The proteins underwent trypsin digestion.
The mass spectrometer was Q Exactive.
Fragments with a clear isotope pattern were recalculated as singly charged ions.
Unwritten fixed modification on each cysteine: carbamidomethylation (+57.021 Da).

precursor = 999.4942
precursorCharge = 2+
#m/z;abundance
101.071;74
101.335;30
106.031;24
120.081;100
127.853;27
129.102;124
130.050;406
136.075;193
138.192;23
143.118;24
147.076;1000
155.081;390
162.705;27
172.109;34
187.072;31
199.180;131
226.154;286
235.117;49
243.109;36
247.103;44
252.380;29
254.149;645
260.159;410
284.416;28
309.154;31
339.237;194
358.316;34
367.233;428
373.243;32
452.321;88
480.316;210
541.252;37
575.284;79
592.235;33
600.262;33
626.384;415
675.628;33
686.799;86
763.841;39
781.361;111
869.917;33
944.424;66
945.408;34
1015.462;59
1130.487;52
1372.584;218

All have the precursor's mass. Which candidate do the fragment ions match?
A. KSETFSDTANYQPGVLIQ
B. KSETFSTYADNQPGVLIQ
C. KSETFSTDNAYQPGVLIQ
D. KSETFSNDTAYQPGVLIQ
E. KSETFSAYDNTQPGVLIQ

Answer: B

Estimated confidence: firm
Annotation: imm. Q = 101.071 | imm. F = 120.081 | y_1-NH3+ = 130.050 | imm. Y = 136.075 | y_1+ = 147.076 | internal PG = 155.081 | internal AD = 187.072 | internal NQ = 243.109 | internal PGV = 254.149 | y_2+ = 260.159 | internal PGVL = 367.233 | y_3+ = 373.243 | internal PGVLI = 480.316 | b_5-H2O+ = 575.284 | y_6+ = 626.384 | b_12++ = 686.799 | b_14++ = 763.841 | b_7+ = 781.361 | b_16++ = 869.917 | b_8+ = 944.424 | b_9+ = 1015.462 | b_10+ = 1130.487 | b_12+ = 1372.584